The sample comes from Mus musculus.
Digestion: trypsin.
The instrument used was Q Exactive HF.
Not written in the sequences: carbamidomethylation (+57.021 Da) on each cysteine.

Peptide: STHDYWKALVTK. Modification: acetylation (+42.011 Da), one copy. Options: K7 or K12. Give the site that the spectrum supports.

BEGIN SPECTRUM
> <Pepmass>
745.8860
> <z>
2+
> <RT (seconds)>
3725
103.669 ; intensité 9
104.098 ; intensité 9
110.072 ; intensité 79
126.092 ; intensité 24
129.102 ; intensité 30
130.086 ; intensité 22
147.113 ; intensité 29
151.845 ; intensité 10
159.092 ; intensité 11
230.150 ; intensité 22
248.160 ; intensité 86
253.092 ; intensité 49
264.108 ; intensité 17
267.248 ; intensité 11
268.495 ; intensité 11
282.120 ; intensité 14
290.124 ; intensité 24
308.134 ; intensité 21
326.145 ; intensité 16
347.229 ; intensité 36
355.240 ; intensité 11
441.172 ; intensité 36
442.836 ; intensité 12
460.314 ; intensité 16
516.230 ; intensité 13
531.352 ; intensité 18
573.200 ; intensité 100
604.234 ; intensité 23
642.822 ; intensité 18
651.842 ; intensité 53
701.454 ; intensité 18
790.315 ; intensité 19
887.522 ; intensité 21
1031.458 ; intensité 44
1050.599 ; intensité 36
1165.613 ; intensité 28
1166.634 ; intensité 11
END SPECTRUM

Site: K7. Peptide: STHDYWK[+42.0106]ALVTK. y2 at 248.160, y3 at 347.229 and b8 at 1031.458 can be explained by K7 but not by K12.

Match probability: 99%
Peak identities: immonium H (110.072) | immonium K(ac)-NH3 (126.092) | y1-H2O (129.102) | y1-NH3 (130.086) | y1 (147.113) | immonium W (159.092) | y2-H2O (230.150) | y2 (248.160) | int(HD) (253.092) | b3-H2O (308.134) | b3 (326.145) | y3 (347.229) | b4 (441.172) | y4 (460.314) | b8++ (516.230) | y5 (531.352) | b5 (604.234) | y10++ (651.842) | y6 (701.454) | b6 (790.315) | b8 (1031.458) | y8 (1050.599) | y9 (1165.613)